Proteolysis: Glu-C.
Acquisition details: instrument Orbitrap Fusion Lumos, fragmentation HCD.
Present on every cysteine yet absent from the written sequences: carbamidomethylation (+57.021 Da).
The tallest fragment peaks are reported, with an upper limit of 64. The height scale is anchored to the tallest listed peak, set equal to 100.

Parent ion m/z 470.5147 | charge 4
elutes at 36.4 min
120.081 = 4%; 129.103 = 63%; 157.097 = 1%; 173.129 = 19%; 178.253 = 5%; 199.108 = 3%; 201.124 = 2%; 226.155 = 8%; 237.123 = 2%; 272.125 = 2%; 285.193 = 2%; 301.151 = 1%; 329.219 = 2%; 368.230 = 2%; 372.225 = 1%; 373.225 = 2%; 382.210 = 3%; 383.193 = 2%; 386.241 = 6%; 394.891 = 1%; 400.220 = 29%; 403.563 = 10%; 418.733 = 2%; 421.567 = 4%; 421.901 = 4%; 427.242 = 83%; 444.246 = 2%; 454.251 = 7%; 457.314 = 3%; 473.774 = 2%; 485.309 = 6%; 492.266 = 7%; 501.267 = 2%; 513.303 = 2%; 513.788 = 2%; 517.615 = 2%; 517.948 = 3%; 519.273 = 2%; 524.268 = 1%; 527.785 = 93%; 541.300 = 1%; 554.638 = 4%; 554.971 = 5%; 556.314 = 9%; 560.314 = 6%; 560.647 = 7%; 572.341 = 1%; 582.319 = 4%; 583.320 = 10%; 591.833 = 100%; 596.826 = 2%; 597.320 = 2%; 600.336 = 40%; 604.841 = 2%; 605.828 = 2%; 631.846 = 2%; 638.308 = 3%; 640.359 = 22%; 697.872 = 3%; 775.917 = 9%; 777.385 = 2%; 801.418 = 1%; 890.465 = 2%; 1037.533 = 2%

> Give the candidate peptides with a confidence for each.
#1 SLKGVDPKFLRNMRFA | 0.99

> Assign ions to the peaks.
m/z 591.83: y9++
m/z 527.79: y8++
m/z 427.24: y10+++
m/z 129.10: GV-CO internal
m/z 600.34: b6+
m/z 400.22: KGVD internal
m/z 640.36: y10++
m/z 173.13: a2+
m/z 775.92: y13++
m/z 226.16: PK internal
m/z 454.25: y7++
m/z 560.65: y14+++ isotope
m/z 386.24: b4+
m/z 560.31: y14+++
m/z 485.31: b5+
m/z 120.08: imm. F
m/z 638.31: y5+
m/z 697.87: y11++
m/z 457.31: a5+
m/z 517.95: y13+++ isotope
m/z 890.47: y7-NH3+
m/z 285.19: KGV internal
m/z 329.22: b3+
m/z 631.85: y10-NH3++
m/z 201.12: b2+
m/z 368.23: b4-H2O+
m/z 517.62: y13+++
m/z 1037.53: y8-NH3+
m/z 519.27: y8-NH3++
m/z 237.12: y2+
m/z 272.13: GVD internal
m/z 373.23: PKF internal
m/z 777.39: y6-NH3+
m/z 157.10: GV internal
m/z 572.34: a6+
m/z 394.89: y9+++
m/z 524.27: y4+

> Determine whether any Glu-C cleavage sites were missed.
No site was missed.

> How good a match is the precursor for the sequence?
The mass error is -0.1 ppm, as the calculated m/z is 470.5147.